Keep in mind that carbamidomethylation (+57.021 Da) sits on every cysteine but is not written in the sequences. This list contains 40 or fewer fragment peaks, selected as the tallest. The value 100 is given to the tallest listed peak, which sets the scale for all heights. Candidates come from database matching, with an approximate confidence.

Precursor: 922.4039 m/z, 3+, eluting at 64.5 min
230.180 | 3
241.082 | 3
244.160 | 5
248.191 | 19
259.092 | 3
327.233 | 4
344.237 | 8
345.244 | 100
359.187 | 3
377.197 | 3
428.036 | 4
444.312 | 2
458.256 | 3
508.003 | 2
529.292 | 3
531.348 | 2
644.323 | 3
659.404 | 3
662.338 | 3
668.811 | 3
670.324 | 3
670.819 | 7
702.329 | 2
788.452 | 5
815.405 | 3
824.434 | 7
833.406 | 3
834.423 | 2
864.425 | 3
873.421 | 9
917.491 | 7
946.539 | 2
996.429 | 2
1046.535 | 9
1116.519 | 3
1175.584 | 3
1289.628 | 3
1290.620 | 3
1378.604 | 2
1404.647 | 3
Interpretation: EK[Label:2H(4)]DVADGNVS[Phospho]DFDNEEEEQSVPPK[Label:2H(4)] (99%)
Modifications: a SILAC label on K2, phosphorylation on S10 and a SILAC label on K24
Precursor error: +2.1 ppm
Protein's organism: Homo sapiens
Precursor neutral mass: 2764.190 Da
Residues whose order the peaks leave open: E1-D3, V4-D6, G7-N8, V9-F12, P23-K24
Identified fragments:
230.180	y2-H2O
241.082	internal-EE-H2O
244.160	b2-H2O
248.191	y2
259.092	internal-EE
327.233	y3-H2O
345.244	y3
359.187	b3-H2O
377.197	b3
444.312	y4
458.256	b4-H2O
529.292	b5-H2O
531.348	y5
644.323	b6-H2O
659.404	y6
662.338	b6
702.329	b7-NH3
788.452	y7
833.406	b8
917.491	y8
1046.535	y9
1116.519	b11-H3PO4
1175.584	y10
1289.628	y11
1378.604	b13-H3PO4
1404.647	y12

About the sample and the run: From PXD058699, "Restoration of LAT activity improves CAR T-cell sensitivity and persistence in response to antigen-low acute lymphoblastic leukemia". The material is from Homo sapiens. Sample conditions: strain: Jurkat (CD22BBz CAR clone) co-incubated with NALM6; material: cells; time: 15 min co-incubation; extract: phosphopeptides (TiO2 and Fe-NTA enrichment); fraction: high pH fraction 6. The peptides result from digestion with trypsin. For these measurements the instrument was Q Exactive HF-X and fragmentation was done by HCD.